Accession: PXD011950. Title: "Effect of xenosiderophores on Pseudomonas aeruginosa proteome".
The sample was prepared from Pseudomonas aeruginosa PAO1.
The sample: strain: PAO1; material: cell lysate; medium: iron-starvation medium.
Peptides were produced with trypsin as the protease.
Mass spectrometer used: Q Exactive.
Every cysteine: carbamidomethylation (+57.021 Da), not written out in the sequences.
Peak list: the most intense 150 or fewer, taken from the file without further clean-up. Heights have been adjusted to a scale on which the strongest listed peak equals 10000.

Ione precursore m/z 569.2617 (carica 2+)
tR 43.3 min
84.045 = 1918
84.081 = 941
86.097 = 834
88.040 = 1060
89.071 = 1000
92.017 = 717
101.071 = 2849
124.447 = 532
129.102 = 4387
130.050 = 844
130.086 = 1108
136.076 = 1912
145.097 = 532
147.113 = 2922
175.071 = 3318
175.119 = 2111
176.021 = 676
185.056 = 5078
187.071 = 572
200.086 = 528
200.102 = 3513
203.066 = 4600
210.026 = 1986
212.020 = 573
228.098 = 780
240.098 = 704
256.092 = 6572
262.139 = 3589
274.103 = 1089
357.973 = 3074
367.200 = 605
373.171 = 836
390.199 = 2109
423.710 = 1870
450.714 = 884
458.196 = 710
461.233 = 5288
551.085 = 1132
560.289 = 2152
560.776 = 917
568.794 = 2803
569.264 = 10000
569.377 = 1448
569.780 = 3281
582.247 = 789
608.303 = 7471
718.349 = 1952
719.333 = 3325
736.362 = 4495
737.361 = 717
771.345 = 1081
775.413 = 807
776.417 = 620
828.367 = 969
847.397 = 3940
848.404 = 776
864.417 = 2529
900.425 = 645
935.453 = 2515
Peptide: DSAQQFAQDK [99%]
Modified residues: none
Elemental formula: C47H72N14O19
Theoretical neutral mass: 1136.5098 Da
Intensity explained: 71%
Bonds covered: 8 of 9
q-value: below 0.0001
Observed mass: 1136.509 Da
Stretches of unproven order: D1-S2
Ions assigned:
m/z 569.26: prec 2+
m/z 608.30: y5
m/z 256.09: b3-H2O
m/z 461.23: y4
m/z 185.06: b2-H2O
m/z 203.07: b2
m/z 736.36: y6
m/z 129.10: y1-H2O
m/z 847.40: y7-NH3
m/z 262.14: y2
m/z 200.10: internal-AQ
m/z 719.33: y6-NH3
m/z 175.07: a2
m/z 147.11: y1
m/z 101.07: immonium Q
m/z 864.42: y7
m/z 935.45: y8
m/z 390.20: y3
m/z 718.35: y6-H2O
m/z 84.05: immonium Q-NH3
m/z 423.71: y7-H2O 2+
m/z 130.09: y1-NH3
m/z 274.10: b3
m/z 88.04: a1
m/z 84.08: immonium K-NH3
m/z 373.17: y3-NH3
m/z 848.40: y7-NH3 M+1
m/z 737.36: y6 M+1